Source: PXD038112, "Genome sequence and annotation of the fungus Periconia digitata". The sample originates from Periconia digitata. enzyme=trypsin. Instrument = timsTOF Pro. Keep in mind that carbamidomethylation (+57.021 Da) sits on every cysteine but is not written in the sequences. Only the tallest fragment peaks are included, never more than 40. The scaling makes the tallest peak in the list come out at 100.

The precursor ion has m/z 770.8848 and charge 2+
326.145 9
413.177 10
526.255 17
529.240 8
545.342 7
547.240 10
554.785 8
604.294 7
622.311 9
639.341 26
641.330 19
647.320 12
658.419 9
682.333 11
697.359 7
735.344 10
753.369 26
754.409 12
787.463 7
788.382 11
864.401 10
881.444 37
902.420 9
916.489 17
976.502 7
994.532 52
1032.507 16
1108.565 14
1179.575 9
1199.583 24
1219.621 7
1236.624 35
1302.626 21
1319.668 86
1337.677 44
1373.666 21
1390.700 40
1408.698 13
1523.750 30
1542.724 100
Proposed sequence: NPSNILNQINQTAN
Probability correct: 90%
Could also be: PNSNILNQINQTAN, probability 10%
These differ by one swap of neighbours.
Modifications: none | Molecular formula: C63H105N21O24 | Calculated mass: 1539.7641 Da | Mass error: -5.9 ppm | Bond coverage: 10 of 13 | Protein match: Uncharacterized protein (PDIGIT_LOCUS13029, A0A9W4UPS0) | Location: 131-144 | Stretches of unproven order: N1-N4
Fragment ions (best match): 413.177 -> b4, 526.255 -> b5, 529.240 -> y5-H2O, 547.240 -> y5, 622.311 -> b6-NH3, 639.341 -> b6, 753.369 -> b7, 788.382 -> y7, 864.401 -> b8-NH3, 881.444 -> b8, 902.420 -> y8, 976.502 -> b9-H2O, 994.532 -> b9, 1108.565 -> b10, 1219.621 -> b11-NH3, 1236.624 -> b11, 1319.668 -> b12-H2O, 1337.677 -> b12, 1390.700 -> b13-H2O, 1408.698 -> b13